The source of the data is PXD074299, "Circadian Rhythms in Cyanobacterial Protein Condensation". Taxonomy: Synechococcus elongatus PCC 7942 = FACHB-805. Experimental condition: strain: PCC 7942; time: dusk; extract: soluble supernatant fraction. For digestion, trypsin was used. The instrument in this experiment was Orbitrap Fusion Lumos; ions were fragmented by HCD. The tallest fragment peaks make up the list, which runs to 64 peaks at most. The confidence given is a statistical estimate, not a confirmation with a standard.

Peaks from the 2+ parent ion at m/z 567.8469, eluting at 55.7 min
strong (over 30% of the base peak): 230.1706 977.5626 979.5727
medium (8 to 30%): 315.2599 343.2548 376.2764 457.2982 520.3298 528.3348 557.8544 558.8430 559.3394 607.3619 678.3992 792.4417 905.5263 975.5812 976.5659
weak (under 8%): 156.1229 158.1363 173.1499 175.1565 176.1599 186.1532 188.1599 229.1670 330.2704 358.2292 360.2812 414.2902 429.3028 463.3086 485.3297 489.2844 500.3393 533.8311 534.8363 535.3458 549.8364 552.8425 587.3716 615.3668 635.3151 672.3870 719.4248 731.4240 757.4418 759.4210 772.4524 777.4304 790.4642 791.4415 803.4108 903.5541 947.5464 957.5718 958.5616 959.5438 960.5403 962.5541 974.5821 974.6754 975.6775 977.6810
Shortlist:
* (+229.16)-LNASGSK(+229.16) (confidence 0.99)
Mods: a TMT 6/10/11-plex tag on the N-terminus and a TMT 6/10/11-plex tag on K7
Elemental formula: C43[13C]8H89N11[15N]2O15
Calculated monoisotopic mass: 1133.6810 Da
Mass error: -1.6 ppm
Intensity explained: 52%
Bond coverage: 6 of 6
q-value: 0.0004
Order not shown by the fragments: none
Interpreted peaks: 230.1706: tag ion, 315.2599: a1, 343.2548: b1, 376.2764: y1, 429.3028: a2, 457.2982: b2, 463.3086: y2, 500.3393: a3, 520.3298: y3, 528.3348: b3, 558.8430: precursor-H2O^2, 559.3394: precursor-NH3^2, 587.3716: a4, 607.3619: y4, 615.3668: b4, 672.3870: b5, 678.3992: y5, 731.4240: a6, 759.4210: b6, 792.4417: y6